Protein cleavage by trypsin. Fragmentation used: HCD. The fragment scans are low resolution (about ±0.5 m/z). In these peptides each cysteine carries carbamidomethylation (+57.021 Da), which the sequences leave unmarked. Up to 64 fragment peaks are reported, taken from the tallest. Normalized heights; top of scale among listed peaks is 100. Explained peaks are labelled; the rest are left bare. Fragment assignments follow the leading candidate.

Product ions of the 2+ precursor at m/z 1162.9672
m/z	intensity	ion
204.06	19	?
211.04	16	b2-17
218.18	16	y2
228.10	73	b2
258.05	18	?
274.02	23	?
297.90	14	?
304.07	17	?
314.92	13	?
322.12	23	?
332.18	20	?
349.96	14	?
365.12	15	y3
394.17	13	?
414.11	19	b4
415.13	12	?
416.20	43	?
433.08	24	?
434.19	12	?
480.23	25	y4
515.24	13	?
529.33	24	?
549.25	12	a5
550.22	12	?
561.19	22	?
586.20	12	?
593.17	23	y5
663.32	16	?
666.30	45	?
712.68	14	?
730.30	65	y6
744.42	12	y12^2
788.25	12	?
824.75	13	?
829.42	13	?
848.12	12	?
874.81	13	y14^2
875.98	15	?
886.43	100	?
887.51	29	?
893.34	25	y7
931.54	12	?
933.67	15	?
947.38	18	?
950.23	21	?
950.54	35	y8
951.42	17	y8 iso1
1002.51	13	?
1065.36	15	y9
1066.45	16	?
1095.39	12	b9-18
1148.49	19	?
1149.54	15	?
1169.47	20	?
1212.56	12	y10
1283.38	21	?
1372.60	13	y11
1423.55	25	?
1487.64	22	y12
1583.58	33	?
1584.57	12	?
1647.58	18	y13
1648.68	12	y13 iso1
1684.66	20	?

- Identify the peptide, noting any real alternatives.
  VQEGYTCDCFDGYHLDM(ox)AK (very high)

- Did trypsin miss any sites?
  It has none.